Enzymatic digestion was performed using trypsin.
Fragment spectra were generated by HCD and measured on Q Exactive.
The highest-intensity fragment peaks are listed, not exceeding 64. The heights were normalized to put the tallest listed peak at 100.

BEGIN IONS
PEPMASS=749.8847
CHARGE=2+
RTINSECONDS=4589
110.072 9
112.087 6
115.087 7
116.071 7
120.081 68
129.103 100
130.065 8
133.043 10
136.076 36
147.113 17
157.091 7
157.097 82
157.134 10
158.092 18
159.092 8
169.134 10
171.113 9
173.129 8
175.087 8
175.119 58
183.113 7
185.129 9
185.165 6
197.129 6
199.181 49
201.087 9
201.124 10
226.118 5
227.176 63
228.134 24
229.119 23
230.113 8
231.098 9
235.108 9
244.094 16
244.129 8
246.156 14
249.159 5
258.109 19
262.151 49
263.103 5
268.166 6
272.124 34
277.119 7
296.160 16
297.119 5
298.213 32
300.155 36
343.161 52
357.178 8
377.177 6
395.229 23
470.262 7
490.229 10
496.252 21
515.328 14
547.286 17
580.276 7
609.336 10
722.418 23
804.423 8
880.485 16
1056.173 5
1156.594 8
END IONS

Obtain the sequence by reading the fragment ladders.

Precursor m/z = 749.8847, charge = 2+, neutral mass = 1497.755 Da.

Reading the y ions from the C-terminus, with water plus a proton (19.018) as the start:
y1 175.119: +156.101 = R
y2 246.156: +71.037 = A
y4 496.252: +250.096 = a gap consistent with S + Y
y5 609.336: +113.084 = L/I
y6 722.418: +113.082 = L/I
y8 880.485: +158.067 = a gap consistent with A + S, or G + T
y10 1156.594: +276.109 = a gap consistent with E + F
From: last y ion; to: whole peptide (MH+); difference: 342.17 = a gap consistent with R + W

b series, reading in from the N-terminus, initial value a proton (1.007):
b? 157.097: +156.090 = a gap consistent with R, or G + V
b? 228.134: +71.037 = A
b? 343.161: +115.027 = D
b? 490.229: +147.068 = F

The complement of y 880.485 lies 129.06 from b 490.229: E

From these steps alone: [gap 156.090]ADFE[gap 158.067]LL[gap 250.096]AR. Each L may be isoleucine.

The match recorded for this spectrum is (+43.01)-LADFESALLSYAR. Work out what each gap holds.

156.090 Da is (+43.01)-L, whose residues add up to 156.090.
158.067 Da is SA, whose residues add up to 158.069.
250.096 Da is SY, whose residues add up to 250.095.
Whole peptide: calculated 1497.746 Da, measured 1497.755.

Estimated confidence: 90%
Assignments: R-NH3 immonium (112.087), F immonium (120.081), a1 (129.103), Y immonium (136.076), b1 (157.097), int. AL-CO (157.134), y1-NH3 (158.092), int. LS-CO (173.129), y1 (175.119), int. LS-H2O (183.113), int. AL (185.129), int. LL-CO (199.181), int. LS (201.124), int. LL (227.176), b2 (228.134), int. YA (235.108), y2 (246.156), int. DF (263.103), int. FE (277.119), int. ALL (298.213), b3 (343.161), b4 (490.229), y4 (496.252), y5 (609.336), y6 (722.418), y8 (880.485), y10 (1156.594)